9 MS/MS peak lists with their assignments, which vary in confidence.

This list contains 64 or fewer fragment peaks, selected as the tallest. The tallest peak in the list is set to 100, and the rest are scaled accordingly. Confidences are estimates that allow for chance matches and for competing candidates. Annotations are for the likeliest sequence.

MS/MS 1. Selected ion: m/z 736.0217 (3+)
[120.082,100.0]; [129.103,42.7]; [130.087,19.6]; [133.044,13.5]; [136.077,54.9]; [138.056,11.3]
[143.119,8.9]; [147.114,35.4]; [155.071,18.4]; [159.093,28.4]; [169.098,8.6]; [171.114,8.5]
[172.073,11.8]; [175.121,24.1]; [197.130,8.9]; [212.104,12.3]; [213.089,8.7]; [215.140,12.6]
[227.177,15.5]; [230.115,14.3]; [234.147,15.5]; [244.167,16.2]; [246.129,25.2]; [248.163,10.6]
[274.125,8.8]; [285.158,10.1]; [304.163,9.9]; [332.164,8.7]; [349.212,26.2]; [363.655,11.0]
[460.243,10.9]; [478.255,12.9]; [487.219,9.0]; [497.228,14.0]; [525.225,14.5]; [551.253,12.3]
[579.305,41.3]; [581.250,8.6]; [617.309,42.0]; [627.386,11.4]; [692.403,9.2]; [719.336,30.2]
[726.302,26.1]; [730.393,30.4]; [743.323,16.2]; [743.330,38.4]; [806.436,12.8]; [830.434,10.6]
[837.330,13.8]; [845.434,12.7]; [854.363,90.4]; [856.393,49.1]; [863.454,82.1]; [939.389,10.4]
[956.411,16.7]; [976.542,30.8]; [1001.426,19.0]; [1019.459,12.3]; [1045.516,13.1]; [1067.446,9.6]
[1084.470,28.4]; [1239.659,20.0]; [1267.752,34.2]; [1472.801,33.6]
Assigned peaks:
Imm-F: 120.08
y1-H2O: 129.10
y1-NH3: 130.09
a1: 133.04
int. LG-CO: 143.12
y1: 147.11
int. LG: 171.11
int. GN: 172.07
int. IT-H2O: 197.13
int. TQ-H2O: 212.10
int. IT: 215.14
int. TQ: 230.12
a2: 246.13
y2: 248.16
b2: 274.13
int. LGN: 285.16
y3: 349.21
b6++: 363.66
y4-H2O: 460.24
y4: 478.26
b4: 525.23
y5: 579.31
b6: 726.30
y7: 806.44
b7-NH3: 837.33
y8-H2O: 845.43
b7: 854.36
b15-NH3++: 856.39
y8: 863.45
y9: 976.54
b8: 1001.43
b9-H2O: 1084.47
Peptide candidates:
1. C[Carbamidomethyl]LNHSNQFTQLGNITETTK (very high, 99%)
Taxon: Homo sapiens
Observed mass: 2205.043 Da

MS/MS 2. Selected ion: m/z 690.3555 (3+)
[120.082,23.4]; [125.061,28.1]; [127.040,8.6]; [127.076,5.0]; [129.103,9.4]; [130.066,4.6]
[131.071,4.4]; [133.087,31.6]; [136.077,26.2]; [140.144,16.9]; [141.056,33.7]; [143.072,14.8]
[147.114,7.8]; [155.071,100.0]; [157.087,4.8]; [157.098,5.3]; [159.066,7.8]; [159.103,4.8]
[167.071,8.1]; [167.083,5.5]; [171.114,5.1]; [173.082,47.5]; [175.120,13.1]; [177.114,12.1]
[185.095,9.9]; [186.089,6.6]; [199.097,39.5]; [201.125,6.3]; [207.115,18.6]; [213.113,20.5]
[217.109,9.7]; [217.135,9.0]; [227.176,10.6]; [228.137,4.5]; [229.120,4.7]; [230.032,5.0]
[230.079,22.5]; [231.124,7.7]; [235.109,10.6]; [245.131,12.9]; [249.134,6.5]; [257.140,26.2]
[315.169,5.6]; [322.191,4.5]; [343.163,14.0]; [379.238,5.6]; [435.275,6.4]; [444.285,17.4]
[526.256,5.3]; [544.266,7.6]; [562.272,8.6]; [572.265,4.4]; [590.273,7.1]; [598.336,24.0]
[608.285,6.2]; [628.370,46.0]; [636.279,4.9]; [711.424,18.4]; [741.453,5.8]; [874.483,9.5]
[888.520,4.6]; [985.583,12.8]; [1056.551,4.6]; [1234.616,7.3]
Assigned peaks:
Imm-F: 120.08
y1-H2O: 129.10
y1: 147.11
b3: 230.08
a4: 315.17
b4: 343.16
y4: 444.29
y6: 628.37
y7: 741.45
y8: 888.52
y9: 985.58
Peptide candidates:
1. DGGLVEEPTPSPFLPSPSLK at M+2 (high, 90%)
Taxon: Homo sapiens
Observed mass: 2068.045 Da (M+2 peak)

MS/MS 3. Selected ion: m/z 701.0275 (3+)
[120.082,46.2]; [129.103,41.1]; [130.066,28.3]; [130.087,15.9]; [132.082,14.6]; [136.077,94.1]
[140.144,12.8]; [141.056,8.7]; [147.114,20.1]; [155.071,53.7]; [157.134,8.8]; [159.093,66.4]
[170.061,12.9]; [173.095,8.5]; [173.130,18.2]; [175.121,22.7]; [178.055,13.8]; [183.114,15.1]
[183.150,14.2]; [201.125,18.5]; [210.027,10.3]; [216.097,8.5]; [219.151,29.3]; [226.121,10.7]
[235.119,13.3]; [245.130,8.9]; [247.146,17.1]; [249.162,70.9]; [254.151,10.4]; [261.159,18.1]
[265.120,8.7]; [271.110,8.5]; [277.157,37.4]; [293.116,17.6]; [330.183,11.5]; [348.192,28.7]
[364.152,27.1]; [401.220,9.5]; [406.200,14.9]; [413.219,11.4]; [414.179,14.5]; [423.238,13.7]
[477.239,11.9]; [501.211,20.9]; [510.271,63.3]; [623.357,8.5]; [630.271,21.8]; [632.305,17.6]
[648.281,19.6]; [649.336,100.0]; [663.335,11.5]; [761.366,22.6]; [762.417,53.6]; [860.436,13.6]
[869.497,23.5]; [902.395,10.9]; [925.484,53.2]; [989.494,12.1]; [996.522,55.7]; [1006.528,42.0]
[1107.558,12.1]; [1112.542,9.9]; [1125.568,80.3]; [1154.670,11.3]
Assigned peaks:
Imm-F: 120.08
y1-H2O: 129.10
y1-NH3: 130.09
y1: 147.11
Imm-W: 159.09
y2: 261.16
y3-H2O: 330.18
y3: 348.19
y6: 663.34
y9-NH3: 989.49
y9: 1006.53
y10-H2O: 1125.57
Peptide candidates:
1. WTTSQLLQHPFVTVDSNK (high, 90%)
Taxon: Homo sapiens
Observed mass: 2100.061 Da

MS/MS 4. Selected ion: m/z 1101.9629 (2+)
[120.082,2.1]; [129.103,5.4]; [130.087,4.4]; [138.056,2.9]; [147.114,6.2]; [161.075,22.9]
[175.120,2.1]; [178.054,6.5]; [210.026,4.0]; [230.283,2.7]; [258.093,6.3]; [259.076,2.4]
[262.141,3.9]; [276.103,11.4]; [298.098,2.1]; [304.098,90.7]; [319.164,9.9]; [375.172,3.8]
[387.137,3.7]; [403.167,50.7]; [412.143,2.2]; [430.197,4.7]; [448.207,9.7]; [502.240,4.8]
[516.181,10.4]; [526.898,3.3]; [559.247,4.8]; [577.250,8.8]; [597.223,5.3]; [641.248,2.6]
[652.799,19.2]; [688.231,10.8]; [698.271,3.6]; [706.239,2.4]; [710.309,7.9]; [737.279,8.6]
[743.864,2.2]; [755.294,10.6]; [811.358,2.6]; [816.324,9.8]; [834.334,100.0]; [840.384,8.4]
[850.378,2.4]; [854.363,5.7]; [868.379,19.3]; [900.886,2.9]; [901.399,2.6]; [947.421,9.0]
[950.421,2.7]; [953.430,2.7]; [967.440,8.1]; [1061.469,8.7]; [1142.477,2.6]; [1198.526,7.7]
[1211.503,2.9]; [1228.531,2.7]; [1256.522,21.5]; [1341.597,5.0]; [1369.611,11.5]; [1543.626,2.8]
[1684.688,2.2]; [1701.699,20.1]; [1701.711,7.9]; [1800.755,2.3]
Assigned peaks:
y1-H2O: 129.10
y1-NH3: 130.09
y1: 147.11
a1: 161.08
int. PC[Carbamidomethyl]: 258.09
y2: 262.14
a2: 276.10
int. C[Carbamidomethyl]H: 298.10
b2: 304.10
y3: 319.16
a3: 375.17
int. PC[Carbamidomethyl]E: 387.14
b3: 403.17
int. C[Carbamidomethyl]HN: 412.14
y4-H2O: 430.20
y4: 448.21
b4: 502.24
int. PC[Carbamidomethyl]EE: 516.18
b5: 559.25
y5: 577.25
int. PC[Carbamidomethyl]EEGD: 688.23
y6: 737.28
y7-H2O: 816.32
y7: 834.33
y16++: 900.89
y8: 947.42
y17++: 950.42
y9: 1061.47
b10: 1142.48
y10: 1198.53
a11: 1228.53
b11: 1256.52
b12: 1369.61
y13: 1543.63
y15-NH3: 1684.69
y15: 1701.70
y16: 1800.76
Peptide candidates:
1. [Carbamidomethyl]-MDVVGTGQC[Carbamidomethyl]HNIPC[Carbamidomethyl]EEGDK (moderate, 70%)
Observed mass: 2201.911 Da

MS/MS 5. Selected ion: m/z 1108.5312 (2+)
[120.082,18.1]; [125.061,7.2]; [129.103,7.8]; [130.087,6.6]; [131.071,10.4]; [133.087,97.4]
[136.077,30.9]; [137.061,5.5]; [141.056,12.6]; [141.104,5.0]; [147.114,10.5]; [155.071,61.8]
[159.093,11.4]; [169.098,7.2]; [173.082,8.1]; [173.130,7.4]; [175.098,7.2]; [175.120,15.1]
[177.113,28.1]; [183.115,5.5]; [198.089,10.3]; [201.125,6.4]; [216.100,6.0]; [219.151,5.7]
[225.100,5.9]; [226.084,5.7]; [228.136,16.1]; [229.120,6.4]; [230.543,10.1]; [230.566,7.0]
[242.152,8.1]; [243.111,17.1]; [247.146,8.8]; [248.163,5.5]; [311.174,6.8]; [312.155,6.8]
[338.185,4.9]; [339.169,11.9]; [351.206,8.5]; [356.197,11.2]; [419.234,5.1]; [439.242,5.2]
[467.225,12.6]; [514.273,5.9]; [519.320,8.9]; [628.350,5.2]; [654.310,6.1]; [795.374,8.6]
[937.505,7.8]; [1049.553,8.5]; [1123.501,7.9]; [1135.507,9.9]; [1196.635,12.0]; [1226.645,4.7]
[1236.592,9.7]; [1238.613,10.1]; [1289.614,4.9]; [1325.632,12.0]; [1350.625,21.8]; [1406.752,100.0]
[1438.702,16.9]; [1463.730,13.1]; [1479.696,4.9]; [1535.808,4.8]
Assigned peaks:
Imm-F: 120.08
y1-H2O: 129.10
y1-NH3: 130.09
Imm-Y: 136.08
y1: 147.11
a2: 219.15
b2: 247.15
y2: 248.16
y5: 519.32
y10: 1123.50
y11: 1236.59
y12: 1350.63
y13: 1463.73
Peptide candidates:
1. VFYTELLNLC[Carbamidomethyl]EAEDSALTK (high, 90%)
Taxon: Homo sapiens
Observed mass: 2215.048 Da

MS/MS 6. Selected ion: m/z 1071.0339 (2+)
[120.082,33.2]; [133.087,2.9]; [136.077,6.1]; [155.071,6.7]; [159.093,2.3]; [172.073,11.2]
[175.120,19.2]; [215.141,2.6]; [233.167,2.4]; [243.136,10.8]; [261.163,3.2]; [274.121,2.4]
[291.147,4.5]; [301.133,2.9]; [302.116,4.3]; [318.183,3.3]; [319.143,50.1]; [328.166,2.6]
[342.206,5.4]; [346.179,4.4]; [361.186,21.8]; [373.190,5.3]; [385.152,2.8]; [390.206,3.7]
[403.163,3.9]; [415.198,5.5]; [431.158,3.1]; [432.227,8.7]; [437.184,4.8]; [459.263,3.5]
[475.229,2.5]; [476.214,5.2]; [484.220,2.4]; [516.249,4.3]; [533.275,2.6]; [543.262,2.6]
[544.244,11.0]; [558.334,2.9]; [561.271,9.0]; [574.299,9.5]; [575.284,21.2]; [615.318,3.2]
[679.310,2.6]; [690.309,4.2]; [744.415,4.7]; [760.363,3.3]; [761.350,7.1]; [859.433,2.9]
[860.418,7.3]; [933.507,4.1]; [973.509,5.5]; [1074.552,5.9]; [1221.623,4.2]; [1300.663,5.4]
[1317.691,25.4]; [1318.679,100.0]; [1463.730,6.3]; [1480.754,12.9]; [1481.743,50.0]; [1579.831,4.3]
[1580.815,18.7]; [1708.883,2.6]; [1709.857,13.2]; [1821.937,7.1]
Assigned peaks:
Imm-F: 120.08
Imm-Y: 136.08
b2: 172.07
y1: 175.12
int. TL: 215.14
int. FL-CO: 233.17
int. LE: 243.14
int. FL: 261.16
a3: 291.15
b3-H2O: 301.13
b3-NH3: 302.12
int. GFL: 318.18
b3: 319.14
int. PFT-H2O: 328.17
int. LEV: 342.21
int. PFT: 346.18
y3: 361.19
int. FLE: 390.21
b4-NH3: 415.20
b4: 432.23
int. PFTL: 459.26
y4: 476.21
a5: 533.28
b5-H2O: 543.26
b5-NH3: 544.24
int. PFTLV: 558.33
b5: 561.27
y5: 575.28
y6: 690.31
y7: 761.35
y8: 860.42
y9: 973.51
y10: 1074.55
y11: 1221.62
y12-H2O: 1300.66
y12: 1318.68
y13-H2O: 1463.73
y13: 1481.74
y14: 1580.82
y15: 1709.86
Peptide candidates:
1. NGFLEVYPFTLVADVN[Deamidated]ADR (very high, 99%)
Taxon: Homo sapiens
Observed mass: 2140.053 Da

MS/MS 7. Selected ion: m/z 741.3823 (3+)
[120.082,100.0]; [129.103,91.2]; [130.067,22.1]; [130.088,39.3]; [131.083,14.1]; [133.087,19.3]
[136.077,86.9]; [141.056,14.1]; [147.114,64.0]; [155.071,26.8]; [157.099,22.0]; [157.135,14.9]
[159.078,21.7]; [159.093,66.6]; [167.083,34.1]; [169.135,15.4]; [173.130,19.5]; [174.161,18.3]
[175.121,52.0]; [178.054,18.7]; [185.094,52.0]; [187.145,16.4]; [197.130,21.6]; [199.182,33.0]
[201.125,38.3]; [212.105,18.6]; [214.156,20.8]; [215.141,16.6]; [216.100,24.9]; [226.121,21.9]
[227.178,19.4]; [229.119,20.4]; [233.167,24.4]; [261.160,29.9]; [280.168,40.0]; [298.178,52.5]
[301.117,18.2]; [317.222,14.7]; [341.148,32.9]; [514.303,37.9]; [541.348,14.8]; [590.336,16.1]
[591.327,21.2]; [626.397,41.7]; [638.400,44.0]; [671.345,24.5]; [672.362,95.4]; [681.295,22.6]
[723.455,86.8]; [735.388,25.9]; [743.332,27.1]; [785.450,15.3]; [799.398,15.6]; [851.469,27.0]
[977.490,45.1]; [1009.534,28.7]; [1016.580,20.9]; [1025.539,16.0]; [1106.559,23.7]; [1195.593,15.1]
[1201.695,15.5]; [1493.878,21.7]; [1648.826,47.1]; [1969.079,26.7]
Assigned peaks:
y1-H2O: 129.10
y1-NH3: 130.09
Imm-Y: 136.08
y1: 147.11
a2: 157.10
b2-H2O: 167.08
b2: 185.09
b3-H2O: 280.17
b3: 298.18
y3: 317.22
int. PQD: 341.15
y6: 672.36
prec-H2O+++: 735.39
y7: 785.45
y9: 1009.53
y10-H2O: 1106.56
y11: 1195.59
y15: 1648.83
Peptide candidates:
1. PSILYPQDLADSHLPEEGLK (high, 90%)
Taxon: Homo sapiens
Observed mass: 2221.125 Da

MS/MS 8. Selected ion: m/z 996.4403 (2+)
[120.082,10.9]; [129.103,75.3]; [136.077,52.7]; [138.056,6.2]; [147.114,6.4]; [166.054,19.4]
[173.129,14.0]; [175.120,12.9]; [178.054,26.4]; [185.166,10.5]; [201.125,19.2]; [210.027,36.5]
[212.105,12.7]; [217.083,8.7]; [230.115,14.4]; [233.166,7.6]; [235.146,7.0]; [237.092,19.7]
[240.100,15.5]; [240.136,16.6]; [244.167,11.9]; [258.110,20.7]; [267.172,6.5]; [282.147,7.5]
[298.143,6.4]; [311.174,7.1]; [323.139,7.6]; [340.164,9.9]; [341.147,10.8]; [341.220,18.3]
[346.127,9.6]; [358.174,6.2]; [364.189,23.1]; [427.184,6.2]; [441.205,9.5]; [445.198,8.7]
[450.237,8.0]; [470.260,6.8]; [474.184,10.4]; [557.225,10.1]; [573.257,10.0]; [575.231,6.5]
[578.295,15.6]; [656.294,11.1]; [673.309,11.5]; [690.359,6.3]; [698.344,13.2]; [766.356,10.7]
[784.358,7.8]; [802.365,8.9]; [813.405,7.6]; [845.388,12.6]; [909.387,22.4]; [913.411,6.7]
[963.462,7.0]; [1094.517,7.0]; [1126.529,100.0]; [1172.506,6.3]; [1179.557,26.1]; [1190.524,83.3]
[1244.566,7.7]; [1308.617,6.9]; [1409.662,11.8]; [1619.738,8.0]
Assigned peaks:
y1: 166.05
y2: 237.09
int. PPS: 282.15
b3-H2O: 298.14
int. QTQ-H2O: 340.16
int. SEE: 346.13
int. QTQ: 358.17
b4-H2O: 427.18
b4: 445.20
int. PPSPA: 450.24
int. SEEQ: 474.18
b5: 573.26
b6-H2O: 656.29
b7-H2O: 784.36
b7: 802.37
y10-CH4SO: 845.39
y10: 909.39
y13-CH4SO: 1126.53
y13-H2O: 1172.51
y13: 1190.52
b13: 1308.62
Peptide candidates:
1. VSEEQTQPPSPAGAGMSTAM[Oxidation] (moderate, 75%)
2. VSEEQTQPPSPAGAGM[Oxidation]STAM (very low, 15%)
Same sequence; the site is what is uncertain.
Taxon: Homo sapiens
Observed mass: 1990.866 Da

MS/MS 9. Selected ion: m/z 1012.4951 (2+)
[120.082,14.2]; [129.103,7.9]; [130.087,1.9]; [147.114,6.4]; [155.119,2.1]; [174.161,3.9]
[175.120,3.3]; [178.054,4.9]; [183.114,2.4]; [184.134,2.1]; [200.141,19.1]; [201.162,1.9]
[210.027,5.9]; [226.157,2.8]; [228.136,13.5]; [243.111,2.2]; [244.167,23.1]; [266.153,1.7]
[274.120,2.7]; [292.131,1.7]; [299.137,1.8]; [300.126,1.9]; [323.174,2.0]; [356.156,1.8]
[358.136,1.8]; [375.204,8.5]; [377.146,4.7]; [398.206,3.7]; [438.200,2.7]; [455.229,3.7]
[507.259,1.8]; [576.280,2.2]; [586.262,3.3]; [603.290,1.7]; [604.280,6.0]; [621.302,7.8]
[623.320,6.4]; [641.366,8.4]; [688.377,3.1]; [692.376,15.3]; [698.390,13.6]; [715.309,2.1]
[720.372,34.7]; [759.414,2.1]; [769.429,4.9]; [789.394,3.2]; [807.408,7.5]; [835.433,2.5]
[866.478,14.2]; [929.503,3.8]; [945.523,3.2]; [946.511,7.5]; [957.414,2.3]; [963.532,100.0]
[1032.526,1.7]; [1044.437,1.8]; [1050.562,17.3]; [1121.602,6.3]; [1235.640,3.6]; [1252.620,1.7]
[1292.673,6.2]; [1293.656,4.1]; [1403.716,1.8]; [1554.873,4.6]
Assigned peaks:
Imm-F: 120.08
y1-H2O: 129.10
y1-NH3: 130.09
y1: 147.11
a2: 200.14
y2-H2O: 226.16
b2: 228.14
int. GNA: 243.11
y2: 244.17
int. PPA: 266.15
int. PSN: 299.14
int. PPAG: 323.17
int. GPSN: 356.16
int. NN[Deamidated]Q: 358.14
b3: 375.20
int. FNN[Deamidated]: 377.15
int. PSNV: 398.21
int. PPAGPS: 507.26
a5: 576.28
b5-H2O: 586.26
b5: 604.28
y6: 641.37
y7: 698.39
b6-NH3: 715.31
y8: 769.43
y9: 866.48
y10-H2O: 945.52
y10-NH3: 946.51
b9-NH3: 957.41
y10: 963.53
b10-NH3: 1044.44
y11: 1050.56
y12: 1121.60
y13: 1235.64
y14: 1292.67
y15-NH3: 1403.72
Peptide candidates:
1. NLFNN[Deamidated]QGNASPPAGPSNVPK (low, 45%)
2. NLFN[Deamidated]NQGNASPPAGPSNVPK (very low, 35%)
3. NLFNNQ[Deamidated]GNASPPAGPSNVPK (very low, 20%)
Same sequence; the site is what is uncertain.
Taxon: Homo sapiens
Observed mass: 2022.976 Da

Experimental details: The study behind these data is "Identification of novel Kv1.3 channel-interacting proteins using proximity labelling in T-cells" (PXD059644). Species of origin: Homo sapiens. Proximity-labelling proteomics to find proteins interacting with the Kv1.3 potassium channel in Jurkat T cells. TurboID was fused to the N or C terminus of Kv1.3, or to a C-terminal fusion lacking the PDZ-binding motif, and stably expressed. Biotinylated proteins (streptavidin pull-down) and whole-cell proteomes were compared with untransduced control cells (n=3 per group). Digest: trypsin. Spectra were acquired on Q Exactive. Where isotope peaks gave a fragment's charge, it was converted to its singly charged m/z.